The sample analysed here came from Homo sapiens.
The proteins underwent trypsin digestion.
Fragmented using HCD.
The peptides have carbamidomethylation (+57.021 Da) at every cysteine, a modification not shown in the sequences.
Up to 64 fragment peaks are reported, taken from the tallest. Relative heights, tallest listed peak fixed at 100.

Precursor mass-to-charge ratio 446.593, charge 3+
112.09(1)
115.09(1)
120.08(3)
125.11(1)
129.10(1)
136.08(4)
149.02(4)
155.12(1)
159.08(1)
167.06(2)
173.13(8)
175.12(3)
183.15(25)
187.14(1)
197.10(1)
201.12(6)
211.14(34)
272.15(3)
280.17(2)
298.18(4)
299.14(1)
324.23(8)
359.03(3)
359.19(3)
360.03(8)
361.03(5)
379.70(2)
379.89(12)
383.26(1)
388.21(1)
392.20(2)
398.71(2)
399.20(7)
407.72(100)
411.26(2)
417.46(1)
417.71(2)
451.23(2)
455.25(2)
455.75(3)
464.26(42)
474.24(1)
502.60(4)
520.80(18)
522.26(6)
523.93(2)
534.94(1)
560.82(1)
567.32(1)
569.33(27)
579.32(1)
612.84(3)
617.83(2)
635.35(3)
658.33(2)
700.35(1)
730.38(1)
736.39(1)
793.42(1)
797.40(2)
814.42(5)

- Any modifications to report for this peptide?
  Yes. To be listed: methylation on R11.

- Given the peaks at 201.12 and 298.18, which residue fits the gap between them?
  Between the peaks lies a gap of 97.06, matching proline (P), for which the residue mass is 97.05.

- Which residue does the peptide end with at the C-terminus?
  Arginine [R].

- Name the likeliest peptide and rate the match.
    LSPLLPGGGGR(+14.02)GSR | secure, 98%

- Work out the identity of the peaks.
  m/z 112.09: immonium R-NH3
m/z 173.13: a2
m/z 175.12: y1
m/z 183.15: int(PL-CO)
m/z 201.12: b2
m/z 211.14: int(PL)
m/z 280.17: b3-H2O
m/z 298.18: b3
m/z 324.23: int(PLL)
m/z 359.19: y8^2
m/z 379.89: y12^3
m/z 383.26: a4
m/z 398.71: y9-H2O^2
m/z 399.20: y9-NH3^2
m/z 407.72: y9^2
m/z 411.26: b4
m/z 455.25: y10-H2O^2
m/z 455.75: y10-NH3^2
m/z 464.26: y10^2
m/z 520.80: y11^2
m/z 560.82: y12-NH3^2
m/z 569.33: y12^2
m/z 612.84: y13^2
m/z 700.35: y8-NH3
m/z 797.40: y9-NH3
m/z 814.42: y9